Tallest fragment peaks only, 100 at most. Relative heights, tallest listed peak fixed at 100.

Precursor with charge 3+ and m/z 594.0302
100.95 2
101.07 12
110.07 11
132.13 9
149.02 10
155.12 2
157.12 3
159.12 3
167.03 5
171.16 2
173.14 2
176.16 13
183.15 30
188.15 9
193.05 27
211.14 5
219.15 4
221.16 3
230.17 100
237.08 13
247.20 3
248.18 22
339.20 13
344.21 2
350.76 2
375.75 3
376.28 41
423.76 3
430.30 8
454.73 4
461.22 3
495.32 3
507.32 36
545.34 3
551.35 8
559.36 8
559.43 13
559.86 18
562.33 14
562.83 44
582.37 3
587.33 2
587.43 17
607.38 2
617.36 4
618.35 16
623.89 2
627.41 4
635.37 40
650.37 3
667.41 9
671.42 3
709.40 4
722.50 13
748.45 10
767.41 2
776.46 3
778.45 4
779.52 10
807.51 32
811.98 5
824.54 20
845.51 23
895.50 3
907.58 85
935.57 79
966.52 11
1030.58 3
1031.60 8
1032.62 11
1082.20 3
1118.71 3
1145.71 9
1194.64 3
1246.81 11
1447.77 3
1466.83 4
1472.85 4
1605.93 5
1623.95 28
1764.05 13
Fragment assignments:
m/z 230.17: whole tag
m/z 907.58: a4+
m/z 935.57: b4+
m/z 376.28: y1+
m/z 635.37: y3+
m/z 507.32: y2+
m/z 807.51: b3+
m/z 845.51: y5+
m/z 587.43: b1+
m/z 618.35: y3-NH3+
m/z 722.50: a2+
m/z 339.20: internal QPI
m/z 559.43: a1+
m/z 101.07: immonium Q
m/z 1032.62: b5+
m/z 748.45: y4+
m/z 779.52: a3+
m/z 1145.71: b6+
m/z 617.36: y3-H2O+
m/z 375.75: b2++
Putative peptide: (+229.16)-K(+229.16)YGQPIQMK(+229.16) - high
Modified residues: a TMT 6/10/11-plex tag on the N-terminus, a TMT 6/10/11-plex tag on K1 and a TMT 6/10/11-plex tag on K9 | Elemental formula: C73[13C]12H141N16[15N]3O19S | Calculated monoisotopic mass: 1779.0685 Da | Mass error: +0.1 ppm | Backbone bonds with an ion: 8 of 8 | Protein: Heat shock 70 kDa protein 4L (HSPA4L, O95757) | Protein's organism: Homo sapiens | Measured neutral mass: 1779.069 Da | Residues the ladder does not order: none

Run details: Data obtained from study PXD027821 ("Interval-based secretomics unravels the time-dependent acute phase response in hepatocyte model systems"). Sample: Homo sapiens. Experimental condition: material: secretome (cell culture supernatant). Digestion enzyme: trypsin. Instrument used: Q Exactive.